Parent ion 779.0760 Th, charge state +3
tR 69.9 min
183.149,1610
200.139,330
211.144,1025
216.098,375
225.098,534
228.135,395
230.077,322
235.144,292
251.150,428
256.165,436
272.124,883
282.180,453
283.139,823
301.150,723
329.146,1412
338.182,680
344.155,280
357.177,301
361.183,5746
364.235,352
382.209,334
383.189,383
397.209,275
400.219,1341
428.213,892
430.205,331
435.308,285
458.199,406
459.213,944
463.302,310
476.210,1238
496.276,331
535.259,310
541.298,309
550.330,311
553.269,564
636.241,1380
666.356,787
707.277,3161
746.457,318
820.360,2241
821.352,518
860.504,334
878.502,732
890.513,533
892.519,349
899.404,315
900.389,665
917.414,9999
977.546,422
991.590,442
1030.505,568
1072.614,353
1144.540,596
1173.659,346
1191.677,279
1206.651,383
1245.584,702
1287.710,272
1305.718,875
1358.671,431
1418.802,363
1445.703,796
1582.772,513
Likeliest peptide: VGDGVVLLHSLTNLPLAC(cam)N(deam)GER (confident, 98%)
Mods: carbamidomethylation on C18 and deamidation on N19; Calculated mass: 2334.2002 Da; Explained intensity: 84%; Protein: Uncharacterized protein (LMXM_36_3120, E9AT90); Order taken from the database: V1-D3, V6-L8, G20-R22
Fragment annotation: 183.15 int(LP-CO), 200.14 int(NL-CO), 211.14 int(LP), 216.10 int(TN), 225.10 int(HS), 228.14 int(NL), 230.08 int(GDG), 251.15 int(LH), 256.17 int(GVV), 272.12 b3+, 282.18 int(PLA), 301.15 a4+, 329.15 b4+, 338.18 int(LHS), 344.16 y3-NH3+, 361.18 y3+, 364.24 int(LLH), 400.22 a5+, 428.21 b5+, 458.20 y4-H2O+, 459.21 y8++, 463.30 int(VLLH), 476.21 y4+, 636.24 y5+, 707.28 y6+, 820.36 y7+, 890.51 b9+, 899.40 y8-H2O+, 900.39 y8-NH3+, 917.41 y8+, 977.55 b10+, 1030.51 y9+, 1072.61 b11-H2O+, 1144.54 y10+, 1173.66 b12-H2O+, 1191.68 b12+, 1245.58 y11+, 1287.71 b13-H2O+, 1305.72 b13+, 1358.67 y12+, 1418.80 b14+, 1445.70 y13+, 1582.77 y14+

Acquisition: The sample originates from Leishmania mexicana MHOM/GT/2001/U1103. The study asks how loss of the axonemal protein CFAP44 changes the protein composition of the Leishmania mexicana flagellar axoneme. Flagellar skeletons were purified from CFAP44 knockout promastigotes and the parental Cas9 T7 line and compared by label-free quantitative proteomics. Peptides were produced with trypsin as the protease. Spectra from Q Exactive, fragmentation method HCD.